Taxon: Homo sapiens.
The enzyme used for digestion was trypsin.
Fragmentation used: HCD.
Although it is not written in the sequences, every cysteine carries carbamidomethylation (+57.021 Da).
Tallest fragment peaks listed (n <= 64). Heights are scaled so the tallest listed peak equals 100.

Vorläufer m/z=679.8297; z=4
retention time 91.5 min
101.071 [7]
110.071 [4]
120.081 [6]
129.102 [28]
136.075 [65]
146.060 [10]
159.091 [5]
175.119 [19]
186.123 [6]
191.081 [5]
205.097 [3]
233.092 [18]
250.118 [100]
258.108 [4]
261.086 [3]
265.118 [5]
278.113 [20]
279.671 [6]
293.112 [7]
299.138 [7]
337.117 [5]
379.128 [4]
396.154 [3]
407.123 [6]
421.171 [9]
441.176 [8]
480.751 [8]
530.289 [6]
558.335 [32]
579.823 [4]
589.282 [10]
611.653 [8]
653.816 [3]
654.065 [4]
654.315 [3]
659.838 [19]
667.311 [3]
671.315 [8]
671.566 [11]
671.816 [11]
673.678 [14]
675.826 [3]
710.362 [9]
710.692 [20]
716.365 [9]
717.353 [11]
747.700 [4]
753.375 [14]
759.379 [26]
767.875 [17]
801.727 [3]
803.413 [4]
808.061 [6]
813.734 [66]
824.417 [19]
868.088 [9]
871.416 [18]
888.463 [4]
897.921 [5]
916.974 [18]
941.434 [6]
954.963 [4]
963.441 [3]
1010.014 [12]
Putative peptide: NYYEQWGKLTDCVVMRDPASKR [almost certain]
Explained intensity: 69%
Bonds covered: 16 of 21
Source protein: Heterogeneous nuclear ribonucleoproteins A2/B1 (HNRNPA2B1, P22626)
Position in protein: 39-60
Protein's organism: Homo sapiens
Measured neutral mass: 2715.290 Da
Order taken from the database: M15-D17, P18-K21
Identified fragments: a2+ 250.118, y20+++ 813.734, imm(Y) 136.075, y5+ 558.335, y19+++ 759.379, b2+ 278.113, y14++ 824.417, y1+ 175.119, y11++ 659.838, y16++ 916.974, y13++ 767.875, y17+++ 673.678, y17++ 1010.014, y12++ 717.353, int YEQ 421.171, y18+++ 716.365, y21+++ 868.088, b3+ 441.176, y8++ 480.751, y16+++ 611.653, int YE 293.112, imm(Q) 101.071, y9++ 530.289, y5++ 279.671, int GK 186.123, int YE-CO 265.118, imm(W) 159.091, y15++ 888.463, int EQ 258.108, y10++ 579.823, b2-NH3+ 261.086